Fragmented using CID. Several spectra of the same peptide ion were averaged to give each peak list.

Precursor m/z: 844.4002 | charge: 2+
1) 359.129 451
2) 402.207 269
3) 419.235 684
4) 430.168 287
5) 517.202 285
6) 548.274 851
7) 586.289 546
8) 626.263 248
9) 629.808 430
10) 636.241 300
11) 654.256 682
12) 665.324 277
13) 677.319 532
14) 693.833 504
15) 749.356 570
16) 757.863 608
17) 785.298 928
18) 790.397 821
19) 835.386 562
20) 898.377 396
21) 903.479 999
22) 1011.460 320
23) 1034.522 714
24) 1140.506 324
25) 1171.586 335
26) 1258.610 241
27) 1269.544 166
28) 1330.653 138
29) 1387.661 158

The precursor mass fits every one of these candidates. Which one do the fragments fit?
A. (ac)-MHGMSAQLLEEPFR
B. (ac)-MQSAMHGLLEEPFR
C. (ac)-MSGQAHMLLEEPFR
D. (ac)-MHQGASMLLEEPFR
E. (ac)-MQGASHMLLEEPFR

Pick E, (ac)-MQGASHMLLEEPFR. How many b and y ions does each candidate match? 11 for A, 12 for B, 16 for C, 13 for D and 22 for E.

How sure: 99%
Fragment assignments: 419.235 = y3; 548.274 = y4; 677.319 = y5; 790.397 = y6; 903.479 = y7; 1034.522 = y8; 1171.586 = y9; 586.289 = y9^2; 1258.610 = y10; 629.808 = y10^2; 665.324 = y11^2; 693.833 = y12^2; 757.863 = y13^2; 359.129 = b3; 430.168 = b4; 517.202 = b5; 654.256 = b6; 785.298 = b7; 898.377 = b8; 1011.460 = b9; 1140.506 = b10; 1269.544 = b11; 402.207 = y3-NH3; 749.356 = y13-NH3^2; 636.241 = b6-H2O; 626.263 = b11-H2O^2; 835.386 = parent-H2O^2